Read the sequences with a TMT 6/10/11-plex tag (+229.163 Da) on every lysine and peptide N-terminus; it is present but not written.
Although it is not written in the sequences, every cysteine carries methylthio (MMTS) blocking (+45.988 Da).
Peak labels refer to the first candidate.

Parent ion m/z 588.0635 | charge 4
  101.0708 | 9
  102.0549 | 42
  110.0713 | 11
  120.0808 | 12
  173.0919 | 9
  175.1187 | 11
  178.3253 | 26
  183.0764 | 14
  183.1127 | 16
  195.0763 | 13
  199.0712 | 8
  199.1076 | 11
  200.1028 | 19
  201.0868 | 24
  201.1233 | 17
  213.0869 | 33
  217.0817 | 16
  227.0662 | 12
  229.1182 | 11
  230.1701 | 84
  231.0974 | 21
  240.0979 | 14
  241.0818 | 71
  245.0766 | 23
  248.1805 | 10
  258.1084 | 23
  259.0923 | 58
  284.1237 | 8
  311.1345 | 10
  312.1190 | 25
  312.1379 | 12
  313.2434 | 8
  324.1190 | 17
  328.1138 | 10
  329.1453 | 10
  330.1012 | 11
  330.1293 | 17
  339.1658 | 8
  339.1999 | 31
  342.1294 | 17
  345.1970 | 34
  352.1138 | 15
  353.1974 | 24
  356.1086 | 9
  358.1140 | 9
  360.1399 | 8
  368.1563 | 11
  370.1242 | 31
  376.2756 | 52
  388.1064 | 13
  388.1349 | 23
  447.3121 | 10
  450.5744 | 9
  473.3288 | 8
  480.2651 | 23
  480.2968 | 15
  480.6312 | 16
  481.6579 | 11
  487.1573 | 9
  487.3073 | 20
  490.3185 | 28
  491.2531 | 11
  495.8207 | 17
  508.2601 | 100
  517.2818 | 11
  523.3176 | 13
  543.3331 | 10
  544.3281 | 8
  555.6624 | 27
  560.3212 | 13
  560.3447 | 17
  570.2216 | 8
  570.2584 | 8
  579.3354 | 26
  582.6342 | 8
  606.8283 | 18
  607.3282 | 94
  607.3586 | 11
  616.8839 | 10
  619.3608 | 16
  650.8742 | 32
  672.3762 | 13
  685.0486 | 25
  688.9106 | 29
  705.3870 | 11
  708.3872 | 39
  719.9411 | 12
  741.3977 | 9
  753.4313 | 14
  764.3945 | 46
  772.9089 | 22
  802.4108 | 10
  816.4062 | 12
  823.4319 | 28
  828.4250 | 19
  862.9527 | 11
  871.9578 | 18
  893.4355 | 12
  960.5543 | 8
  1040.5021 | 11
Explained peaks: 102.0549 imm. E | 230.1701 cleaved tag | 345.1970 b1+ | 376.2756 y1+ | 480.2651 a2+ | 490.3185 y2+ | 508.2601 b2+ | 579.3354 a3+ | 607.3282 b3+ | 607.3586 y8++ | 619.3608 y3+ | 650.8742 y9++ | 708.3872 y10++ | 764.3945 y11-NH3++ | 772.9089 y11++ | 816.4062 b12++ | 823.4319 y12++ | 862.9527 y13-H2O++ | 871.9578 y13++ | 960.5543 y6+
Candidates:
  DYVPTEDSPRLEVENK, 0.99
Precursor error: -0.7 ppm
Matched intensity: 36%
Backbone bonds with an ion: 13 of 15
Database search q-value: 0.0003
Source protein: Myomesin-1 (Myom1, Q62234)
Position in protein: 1156-1171
Organism: Mus musculus

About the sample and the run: Taxon: Mus musculus. Recorded for this sample: strain: C57BL/6J; material: quadriceps muscle; extract: TiO2 phosphopeptide enrichment (acetyl-lysine flow-through); sex: male; mixed groups: young, aged, aged + Corylin, pooled reference. Proteins were proteolysed with trypsin. Instrument: Orbitrap Fusion Lumos.